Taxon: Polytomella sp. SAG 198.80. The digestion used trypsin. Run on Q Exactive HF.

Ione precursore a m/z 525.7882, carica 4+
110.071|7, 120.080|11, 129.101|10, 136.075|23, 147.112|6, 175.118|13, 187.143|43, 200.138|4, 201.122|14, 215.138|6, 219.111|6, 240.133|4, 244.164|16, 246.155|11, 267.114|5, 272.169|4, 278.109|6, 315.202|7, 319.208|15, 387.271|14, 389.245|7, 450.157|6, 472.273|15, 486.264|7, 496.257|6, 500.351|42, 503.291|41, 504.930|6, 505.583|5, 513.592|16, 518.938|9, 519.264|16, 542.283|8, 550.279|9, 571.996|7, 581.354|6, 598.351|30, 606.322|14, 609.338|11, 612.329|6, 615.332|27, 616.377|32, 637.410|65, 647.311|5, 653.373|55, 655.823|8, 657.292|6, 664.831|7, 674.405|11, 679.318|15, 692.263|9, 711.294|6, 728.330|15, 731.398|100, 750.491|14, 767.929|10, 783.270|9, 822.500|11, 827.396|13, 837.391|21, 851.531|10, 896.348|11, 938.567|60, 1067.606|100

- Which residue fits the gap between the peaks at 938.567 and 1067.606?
  Taking the difference yields 129.039, in agreement with glutamate (E), residue mass 129.043.

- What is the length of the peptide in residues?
  18 residues long.

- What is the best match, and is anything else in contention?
  TLGDYNIQKESTIHLVLR, firm

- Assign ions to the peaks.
  y9: 1067.606
y5: 637.410
y8: 938.567
y11-H2O++: 653.373
a2: 187.143
y4: 500.351
y10++: 598.351
imm(Y): 136.075
a3: 244.164
y5++: 319.208
y3: 387.271
y6: 750.491
y1: 175.118
y7: 851.531
y14+++: 571.996
imm(H): 110.071
internal-GDYN: 450.157
b2: 215.138
internal-YN: 278.109

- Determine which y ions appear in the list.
  y1, y3, y4, y5, y6, y7, y8, y9, y10 and y14.

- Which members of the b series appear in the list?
  b2.